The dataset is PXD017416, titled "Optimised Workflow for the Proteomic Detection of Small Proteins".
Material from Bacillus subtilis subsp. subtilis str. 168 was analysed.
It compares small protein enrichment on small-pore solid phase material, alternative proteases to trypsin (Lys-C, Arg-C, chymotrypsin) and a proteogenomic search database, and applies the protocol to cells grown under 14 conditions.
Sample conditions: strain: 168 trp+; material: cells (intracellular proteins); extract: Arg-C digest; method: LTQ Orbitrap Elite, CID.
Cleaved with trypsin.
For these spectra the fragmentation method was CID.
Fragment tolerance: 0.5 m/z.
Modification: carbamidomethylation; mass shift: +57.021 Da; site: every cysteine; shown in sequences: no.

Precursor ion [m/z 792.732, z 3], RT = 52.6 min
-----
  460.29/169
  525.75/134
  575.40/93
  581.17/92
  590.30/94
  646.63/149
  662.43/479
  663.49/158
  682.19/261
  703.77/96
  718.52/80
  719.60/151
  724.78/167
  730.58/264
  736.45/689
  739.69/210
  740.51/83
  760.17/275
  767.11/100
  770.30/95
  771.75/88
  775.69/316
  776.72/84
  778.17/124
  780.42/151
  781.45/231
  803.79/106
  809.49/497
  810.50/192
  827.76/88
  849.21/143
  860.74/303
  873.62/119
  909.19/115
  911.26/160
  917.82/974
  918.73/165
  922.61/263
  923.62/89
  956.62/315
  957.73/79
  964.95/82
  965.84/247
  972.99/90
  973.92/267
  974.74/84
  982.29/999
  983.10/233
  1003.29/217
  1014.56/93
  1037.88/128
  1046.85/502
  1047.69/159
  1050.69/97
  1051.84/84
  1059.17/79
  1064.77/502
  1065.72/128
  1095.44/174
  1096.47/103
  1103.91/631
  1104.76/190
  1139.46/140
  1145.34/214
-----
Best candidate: VANEENNQDALQKLFSDIATR
Est. probability: 99%
Modifications: none
Share of listed intensity explained: 53%
Backbone bonds with an ion: 16 of 20
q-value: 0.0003
Taxon: Bacillus subtilis
Order taken from the database: L11-Q12, I18-R21
Ion assignments:
ion	m/z
y4	460.29
y5 +D	575.40
y6 +S	662.43
y7 +F	809.49
y8 +L	922.61
y9 +K	1050.69
y11^2 +LQ	646.63
y12^2 +A	682.19
y13^2 +D	739.69
y14^2 +Q	803.79
y15^2 +N	860.74
y16^2 +N	917.82
y17^2 +E	982.29
y18^2 +E	1046.85
y19^2 +N	1103.91
y19^3	736.45
y20^2 +A	1139.46
b9	1014.56
b14-18^2	775.69
y6 M+1	663.49
y7 M+1	810.50
y8 M+1	923.62